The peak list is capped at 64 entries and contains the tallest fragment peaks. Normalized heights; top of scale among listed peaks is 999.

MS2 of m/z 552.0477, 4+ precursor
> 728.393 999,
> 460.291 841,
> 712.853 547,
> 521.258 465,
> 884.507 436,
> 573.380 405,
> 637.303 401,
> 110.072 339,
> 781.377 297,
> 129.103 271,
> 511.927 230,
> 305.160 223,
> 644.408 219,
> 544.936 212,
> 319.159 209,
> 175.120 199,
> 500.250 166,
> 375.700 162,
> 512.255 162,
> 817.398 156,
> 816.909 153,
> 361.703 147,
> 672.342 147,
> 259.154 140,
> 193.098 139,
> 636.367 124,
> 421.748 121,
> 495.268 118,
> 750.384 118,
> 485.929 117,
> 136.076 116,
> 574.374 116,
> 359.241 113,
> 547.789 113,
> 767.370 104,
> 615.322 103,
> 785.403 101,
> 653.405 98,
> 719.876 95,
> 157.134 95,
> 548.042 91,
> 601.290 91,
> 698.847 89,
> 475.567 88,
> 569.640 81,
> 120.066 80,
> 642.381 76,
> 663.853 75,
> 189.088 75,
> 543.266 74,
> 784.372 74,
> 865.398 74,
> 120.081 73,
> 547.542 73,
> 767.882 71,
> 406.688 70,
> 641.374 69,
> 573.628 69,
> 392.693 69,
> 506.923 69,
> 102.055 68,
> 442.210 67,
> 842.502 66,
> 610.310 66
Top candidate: LDRDHLPERYEHAITALR
Match confidence: secure, 99%
Calculated monoisotopic mass: 2204.1450 Da
Precursor error: +7.5 ppm
Explained intensity: 59%
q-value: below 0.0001
Protein: PBS lyase (C3Y92_05185, A0A4P6HI03)
Neutral mass: 2204.162 Da
Residues whose order the peaks leave open: L1-D4, P7-E11, A16-L17
Peak labels: 102.055 immonium E; 110.072 immonium H; 136.076 immonium Y; 175.120 y1+; 319.159 b5++; 359.241 y3+; 375.700 b6++; 460.291 y4+; 475.567 b11+++; 485.929 y12+++; 500.250 b4+; 521.258 b12+++; 544.936 b13+++; 547.542 precursor-H2O++++; 547.789 precursor-NH3++++; 548.042 precursor-NH3++++ 13C; 573.380 y5+; 637.303 b5+; 644.408 y6+; 712.853 b11++; 719.876 y12-NH3++; 728.393 y12++; 750.384 b6+; 781.377 b12++; 816.909 b13++

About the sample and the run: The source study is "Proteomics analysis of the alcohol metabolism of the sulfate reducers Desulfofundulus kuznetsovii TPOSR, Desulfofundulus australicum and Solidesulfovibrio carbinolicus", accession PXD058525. Sample details: material: cells; genotype: wild type; treatment: electron donor: ethanol; dose: 20 mM; medium: sulfate basal medium with cobalt and vitamin B12; time: mid-exponential phase. Cleavage enzyme: trypsin. How were the spectra acquired? On Orbitrap Exploris 480, using HCD.